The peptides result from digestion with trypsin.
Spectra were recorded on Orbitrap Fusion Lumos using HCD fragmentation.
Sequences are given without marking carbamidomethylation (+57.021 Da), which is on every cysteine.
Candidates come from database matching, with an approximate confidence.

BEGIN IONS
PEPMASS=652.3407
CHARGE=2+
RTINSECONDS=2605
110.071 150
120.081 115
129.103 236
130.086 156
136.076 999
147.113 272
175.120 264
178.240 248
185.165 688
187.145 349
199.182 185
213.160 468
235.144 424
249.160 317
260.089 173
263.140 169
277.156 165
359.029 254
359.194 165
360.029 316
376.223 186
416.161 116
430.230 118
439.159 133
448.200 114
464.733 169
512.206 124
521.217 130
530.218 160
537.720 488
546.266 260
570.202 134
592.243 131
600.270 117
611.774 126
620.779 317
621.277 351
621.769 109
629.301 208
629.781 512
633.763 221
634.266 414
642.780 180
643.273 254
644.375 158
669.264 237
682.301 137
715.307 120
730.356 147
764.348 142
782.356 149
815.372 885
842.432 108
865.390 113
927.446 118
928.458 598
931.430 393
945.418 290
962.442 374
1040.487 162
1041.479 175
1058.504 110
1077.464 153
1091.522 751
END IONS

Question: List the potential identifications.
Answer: VLYLGEHDMVK
Estimated confidence: 0.99

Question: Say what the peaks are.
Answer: 147.113 is y1+ +K, 815.372 is y7+, 928.458 is y8+ +L, 464.733 is y8++, 1091.522 is y9+ +Y, 546.266 is y9++, 213.160 is b2+ +VL, 376.223 is b3+ +Y, 1058.504 is b9+, 129.103 is y1-H2O+, 130.086 is y1-NH3+, 1040.487 is b9-H2O+, 185.165 is a2+, 439.159 is internal-GEHD, 110.071 is immonium H, 136.076 is immonium Y